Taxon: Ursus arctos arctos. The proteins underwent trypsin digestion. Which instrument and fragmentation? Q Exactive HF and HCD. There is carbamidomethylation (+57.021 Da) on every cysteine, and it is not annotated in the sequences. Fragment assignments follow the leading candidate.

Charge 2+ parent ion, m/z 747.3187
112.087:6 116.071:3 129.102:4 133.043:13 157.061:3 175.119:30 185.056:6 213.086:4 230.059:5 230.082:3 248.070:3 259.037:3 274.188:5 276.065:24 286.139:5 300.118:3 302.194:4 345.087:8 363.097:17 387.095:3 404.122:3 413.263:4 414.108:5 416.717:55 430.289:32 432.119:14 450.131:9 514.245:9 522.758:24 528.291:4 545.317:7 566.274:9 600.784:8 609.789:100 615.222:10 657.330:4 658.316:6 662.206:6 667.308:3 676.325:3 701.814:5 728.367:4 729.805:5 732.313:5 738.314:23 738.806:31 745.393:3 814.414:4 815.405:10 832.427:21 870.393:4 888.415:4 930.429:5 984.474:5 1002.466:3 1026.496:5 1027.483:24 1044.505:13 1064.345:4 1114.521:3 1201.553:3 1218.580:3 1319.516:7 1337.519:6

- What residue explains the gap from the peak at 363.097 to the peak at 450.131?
  Between the peaks lies a gap of 87.034, matching serine (S), for which the residue mass is 87.032.

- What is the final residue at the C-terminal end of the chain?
  That is arginine (R).

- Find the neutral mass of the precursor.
  First m/z − 1.00728, then × 2: 1492.623 Da.

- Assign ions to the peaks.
  - 175.119: y1 +R
- 430.289: y3 +VR
- 545.317: y4 +D
- 745.393: y6 +AE
- 832.427: y7 +S
- 416.717: y7++
- 1044.505: y9 +PD
- 522.758: y9++
- 566.274: y10++ +S
- 1218.580: y11 +S
- 609.789: y11++
- 667.308: y12++ +D
- 276.065: b2 +CD
- 363.097: b3 +S
- 450.131: b4 +S
- 662.206: b6 +PD
- 1064.345: b10
- 1319.516: b12 +VR
- 413.263: y3-NH3
- 528.291: y4-NH3
- 657.330: y5-NH3
- 728.367: y6-NH3
- 814.414: y7-H2O
- 815.405: y7-NH3
- 930.429: y8-NH3
- 1026.496: y9-H2O
- 1027.483: y9-NH3
- 514.245: y9-NH3++
- 1114.521: y10-NH3
- 1201.553: y11-NH3
- 600.784: y11-H2O++
- 345.087: b3-H2O
- 432.119: b4-H2O
- 133.043: a1
- 248.070: a2
- 738.314: p-H2O++
- 738.806: p-NH3++
- 213.086: internal PD
- 300.118: internal SPD
- 615.222: internal PDSAED
- 112.087: immonium R-NH3

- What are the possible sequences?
  CDSSPDSAEDVRR
Posterior probability: 99%

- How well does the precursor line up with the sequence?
  The mass error is +1.1 ppm, as the calculated m/z is 747.3179.

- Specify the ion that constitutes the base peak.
  Peak at m/z 609.789, assigned y11++: the last 11 residues (SSPDSAEDVRR), charge 2+.